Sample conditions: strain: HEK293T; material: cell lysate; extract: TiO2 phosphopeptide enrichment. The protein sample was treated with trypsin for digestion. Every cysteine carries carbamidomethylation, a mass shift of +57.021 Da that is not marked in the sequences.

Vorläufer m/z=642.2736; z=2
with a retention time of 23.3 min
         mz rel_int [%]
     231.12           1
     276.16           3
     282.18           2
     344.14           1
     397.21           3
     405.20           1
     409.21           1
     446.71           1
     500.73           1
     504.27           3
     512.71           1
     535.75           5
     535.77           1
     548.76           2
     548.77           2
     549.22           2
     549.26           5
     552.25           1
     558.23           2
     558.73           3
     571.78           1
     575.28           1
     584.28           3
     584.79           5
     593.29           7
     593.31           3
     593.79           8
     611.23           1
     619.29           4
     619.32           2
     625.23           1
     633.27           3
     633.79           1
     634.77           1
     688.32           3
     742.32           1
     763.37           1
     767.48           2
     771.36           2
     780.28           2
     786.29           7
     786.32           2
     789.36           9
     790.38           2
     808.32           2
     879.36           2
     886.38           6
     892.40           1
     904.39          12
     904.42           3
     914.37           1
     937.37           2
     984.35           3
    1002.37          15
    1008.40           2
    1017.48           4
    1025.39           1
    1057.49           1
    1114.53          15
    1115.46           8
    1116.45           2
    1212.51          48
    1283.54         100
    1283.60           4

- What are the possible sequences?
  APIDTS[Phospho]DVEEK
P(correct): 98%
Also possible: -

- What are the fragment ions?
  276.16 y(2)+ | 282.18 b(3)+ | 344.14 int DVE | 397.21 b(4)+ | 405.20 y(3)+ | 504.27 y(4)+ | 549.22 y(9)-H2O++ | 558.23 y(9)++ | 593.29 parent-H3PO4++ | 593.79 parent-H3PO4++ iso1 | 619.29 y(5)+ | 633.27 parent-H2O++ | 688.32 y(6)-H3PO4+ | 780.28 b(7)+ | 786.29 y(6)+ | 789.36 y(7)-H3PO4+ | 879.36 b(8)+ | 904.39 y(8)-H3PO4+ | 984.35 y(8)-H2O+ | 1002.37 y(8)+ | 1008.40 b(9)+ | 1017.48 y(9)-H3PO4+ | 1114.53 y(10)-H3PO4+ | 1115.46 y(9)+ | 1212.51 y(10)+ | 1283.54 parent+

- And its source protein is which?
  Exosome complex component RRP45 (EXOSC9, Q06265), residues 301 to 311.

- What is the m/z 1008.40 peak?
  The signal at m/z 1008.40 corresponds to b(9)+, namely the first 9 residues (APIDTSDVE), charge 1+.